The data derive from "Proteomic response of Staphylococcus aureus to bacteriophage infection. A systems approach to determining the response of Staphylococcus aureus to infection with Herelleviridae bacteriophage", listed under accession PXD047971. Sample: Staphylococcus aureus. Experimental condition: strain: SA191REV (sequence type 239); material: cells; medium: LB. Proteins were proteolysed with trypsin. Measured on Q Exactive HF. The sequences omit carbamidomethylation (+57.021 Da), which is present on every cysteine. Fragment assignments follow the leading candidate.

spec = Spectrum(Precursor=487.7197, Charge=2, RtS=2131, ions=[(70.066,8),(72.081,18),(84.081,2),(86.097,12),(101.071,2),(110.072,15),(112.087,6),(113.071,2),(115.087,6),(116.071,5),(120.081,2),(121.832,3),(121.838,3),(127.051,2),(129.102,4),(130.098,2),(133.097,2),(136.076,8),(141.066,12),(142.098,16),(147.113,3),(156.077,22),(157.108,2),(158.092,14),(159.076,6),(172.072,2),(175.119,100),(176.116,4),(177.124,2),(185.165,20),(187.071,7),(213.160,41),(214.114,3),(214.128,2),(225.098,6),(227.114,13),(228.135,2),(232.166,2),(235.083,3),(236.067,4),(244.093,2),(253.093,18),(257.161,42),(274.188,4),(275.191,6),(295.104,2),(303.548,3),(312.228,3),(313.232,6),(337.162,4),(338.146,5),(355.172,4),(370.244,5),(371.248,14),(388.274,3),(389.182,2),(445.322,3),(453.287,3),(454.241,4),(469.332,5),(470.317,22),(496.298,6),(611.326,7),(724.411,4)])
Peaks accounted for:
y1: 156.077
y2: 227.114
y3: 355.172
y4: 454.241
b2: 187.071
b3: 244.093
y3-H2O: 337.162
y3-NH3: 338.146
a2: 159.076
V immonium: 72.081
Q immonium: 101.071
H immonium: 110.072
Y immonium: 136.076
Potential peptides:
* ADGNYVQAH	0.90
PTMs: none; Elemental formula: C41H59N13O15; Monoisotopic mass: 973.4254 Da; Share of listed intensity explained: 20%; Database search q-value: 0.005; Protein's organism: Staphylococcus aureus; Neutral mass: 973.425 Da; Peptide ends: one end was not made by the enzyme